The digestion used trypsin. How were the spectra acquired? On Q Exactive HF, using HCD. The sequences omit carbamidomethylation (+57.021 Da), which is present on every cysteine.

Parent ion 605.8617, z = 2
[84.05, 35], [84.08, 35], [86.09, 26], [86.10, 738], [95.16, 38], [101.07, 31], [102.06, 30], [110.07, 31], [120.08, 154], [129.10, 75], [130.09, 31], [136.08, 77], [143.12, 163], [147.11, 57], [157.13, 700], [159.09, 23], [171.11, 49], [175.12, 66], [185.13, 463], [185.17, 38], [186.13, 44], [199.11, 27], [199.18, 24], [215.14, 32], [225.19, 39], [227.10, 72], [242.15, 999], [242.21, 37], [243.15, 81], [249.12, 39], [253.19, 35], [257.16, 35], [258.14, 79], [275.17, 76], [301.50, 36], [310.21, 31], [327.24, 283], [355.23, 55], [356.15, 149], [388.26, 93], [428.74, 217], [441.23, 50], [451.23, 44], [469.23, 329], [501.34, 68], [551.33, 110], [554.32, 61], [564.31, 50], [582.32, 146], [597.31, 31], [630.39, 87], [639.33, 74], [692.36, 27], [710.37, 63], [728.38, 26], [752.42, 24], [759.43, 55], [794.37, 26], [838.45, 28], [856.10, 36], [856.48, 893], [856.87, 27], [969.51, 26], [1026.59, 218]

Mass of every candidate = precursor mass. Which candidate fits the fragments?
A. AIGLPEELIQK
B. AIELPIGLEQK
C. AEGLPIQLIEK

It is A, AIGLPEELIQK. Matched b and y ion counts: 13 for A, 4 for B and 2 for C.

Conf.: 99%
Ion assignments:
m/z 84.05: immonium E-H2O
m/z 84.08: immonium K-NH3
m/z 86.10: immonium L/I
m/z 101.07: immonium Q
m/z 102.06: immonium E
m/z 129.10: y1-H2O
m/z 130.09: y1-NH3
m/z 143.12: IG-CO internal
m/z 147.11: y1
m/z 157.13: a2
m/z 171.11: IG internal
m/z 185.13: b2
m/z 199.11: PE-CO internal
m/z 227.10: PE internal
m/z 242.15: b3
m/z 257.16: y2-H2O
m/z 258.14: y2-NH3
m/z 275.17: y2
m/z 327.24: a4
m/z 355.23: b4
m/z 356.15: PEE internal
m/z 388.26: y3
m/z 428.74: y7^2+
m/z 469.23: LPEE internal
m/z 501.34: y4
m/z 582.32: PEELI internal
m/z 630.39: y5
m/z 692.36: b7-H2O
m/z 710.37: b7
m/z 759.43: y6
m/z 856.48: y7
m/z 1026.59: y9